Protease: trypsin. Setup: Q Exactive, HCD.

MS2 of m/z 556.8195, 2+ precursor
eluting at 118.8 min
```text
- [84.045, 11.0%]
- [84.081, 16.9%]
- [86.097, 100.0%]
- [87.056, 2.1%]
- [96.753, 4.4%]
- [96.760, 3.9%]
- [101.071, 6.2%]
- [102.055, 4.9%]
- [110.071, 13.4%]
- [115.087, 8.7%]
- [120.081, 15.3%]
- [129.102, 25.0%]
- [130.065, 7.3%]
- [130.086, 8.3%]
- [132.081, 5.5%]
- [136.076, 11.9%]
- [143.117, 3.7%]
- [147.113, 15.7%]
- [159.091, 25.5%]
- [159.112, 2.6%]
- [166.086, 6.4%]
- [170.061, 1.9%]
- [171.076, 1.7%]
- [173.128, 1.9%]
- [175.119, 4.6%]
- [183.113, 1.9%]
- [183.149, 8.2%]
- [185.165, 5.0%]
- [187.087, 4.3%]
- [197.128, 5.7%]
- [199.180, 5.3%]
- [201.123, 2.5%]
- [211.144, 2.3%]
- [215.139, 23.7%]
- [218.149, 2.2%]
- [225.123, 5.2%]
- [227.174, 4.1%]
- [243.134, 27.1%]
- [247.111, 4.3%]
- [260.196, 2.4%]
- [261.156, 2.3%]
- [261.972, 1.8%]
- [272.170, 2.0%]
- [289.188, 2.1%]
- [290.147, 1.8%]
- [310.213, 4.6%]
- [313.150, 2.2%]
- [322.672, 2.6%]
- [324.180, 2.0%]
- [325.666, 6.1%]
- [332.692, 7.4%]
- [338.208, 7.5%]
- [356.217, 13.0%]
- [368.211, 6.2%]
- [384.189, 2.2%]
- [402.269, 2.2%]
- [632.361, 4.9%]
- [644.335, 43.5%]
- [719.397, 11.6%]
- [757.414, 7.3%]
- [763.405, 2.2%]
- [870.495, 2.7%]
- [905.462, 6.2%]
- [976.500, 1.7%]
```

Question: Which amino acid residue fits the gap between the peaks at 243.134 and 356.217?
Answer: The distance between the peaks is 113.083, which fits the residue mass of leucine or isoleucine (L/I), 113.084.

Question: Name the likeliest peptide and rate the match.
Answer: ELIIPSQANK
Conf.: very high, 99%
Other possibilities: none

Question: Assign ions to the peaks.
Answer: 147.11 is y1; 261.16 is y2; 644.34 is y6; 322.67 is y6++; 757.41 is y7; 870.50 is y8; 243.13 is b2; 356.22 is b3; 129.10 is y1-H2O; 130.09 is y1-NH3; 225.12 is b2-H2O; 338.21 is b3-H2O; 102.06 is a1; 215.14 is a2; 183.15 is internal IP-CO; 199.18 is internal LI-CO; 211.14 is internal IP; 227.17 is internal LI; 313.15 is internal PSQ; 384.19 is internal PSQA; 84.05 is E-H2O immonium; 84.08 is K-NH3 immonium; 86.10 is L/I immonium; 87.06 is N immonium; 101.07 is Q immonium
Looks chimeric with: HKSEPLAWSTELAAK (3+), giving 218.15 is y2; 289.19 is y3; 402.27 is y4; 632.36 is y6; 719.40 is y7; 763.41 is b7